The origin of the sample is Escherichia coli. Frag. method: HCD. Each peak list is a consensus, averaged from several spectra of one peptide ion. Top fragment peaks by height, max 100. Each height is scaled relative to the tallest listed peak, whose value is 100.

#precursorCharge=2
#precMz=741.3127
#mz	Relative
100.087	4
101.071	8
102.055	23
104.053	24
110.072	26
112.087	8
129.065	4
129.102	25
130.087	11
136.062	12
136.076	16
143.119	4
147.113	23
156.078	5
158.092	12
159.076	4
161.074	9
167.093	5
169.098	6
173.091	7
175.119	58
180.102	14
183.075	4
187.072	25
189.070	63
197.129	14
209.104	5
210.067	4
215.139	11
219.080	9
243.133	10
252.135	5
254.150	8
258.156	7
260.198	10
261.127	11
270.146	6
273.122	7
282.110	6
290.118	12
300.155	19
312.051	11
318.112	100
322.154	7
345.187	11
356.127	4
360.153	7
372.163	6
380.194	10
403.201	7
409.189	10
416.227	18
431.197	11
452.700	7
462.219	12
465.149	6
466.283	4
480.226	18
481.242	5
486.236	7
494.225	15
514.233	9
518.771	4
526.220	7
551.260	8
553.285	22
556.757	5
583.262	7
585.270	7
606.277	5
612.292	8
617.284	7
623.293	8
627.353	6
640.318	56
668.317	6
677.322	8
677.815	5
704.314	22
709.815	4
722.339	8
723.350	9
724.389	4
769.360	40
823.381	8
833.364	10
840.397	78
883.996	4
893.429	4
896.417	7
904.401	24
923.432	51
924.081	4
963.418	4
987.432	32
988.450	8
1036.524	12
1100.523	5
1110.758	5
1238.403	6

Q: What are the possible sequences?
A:
1) MGELM(ox)AESHASM(ox)R [confident, 99%]

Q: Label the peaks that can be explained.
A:
imm E 102.055
imm M 104.053
imm H 110.072
imm R-NH3 112.087
y1-NH3 158.092
a2 161.074
y1 175.119
b2 189.070
y2-CH4SO 258.156
a3 290.118
internal GEL 300.155
b3 318.112
y2 322.154
y3-CH4SO 345.187
a4 403.201
y3 409.189
y4-CH4SO 416.227
b4 431.197
y8++ 452.700
y4-H2O 462.219
y4 480.226
y9-CH4SO++ 494.225
b5-CH4SO 514.233
y9++ 526.220
y5-CH4SO 553.285
b6-CH4SO 585.270
y5 617.284
y6-CH4SO 640.318
y6 704.314
y7-CH4SO 769.360
y7 833.364
y8-CH4SO 840.397
y8 904.401
y9-CH4SO 987.432
y9-CH4SO 13C 988.450
y10-CH4SO 1100.523

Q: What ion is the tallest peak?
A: The identity of the m/z 318.112 peak is b3: the first 3 residues (MGE), charge 1+.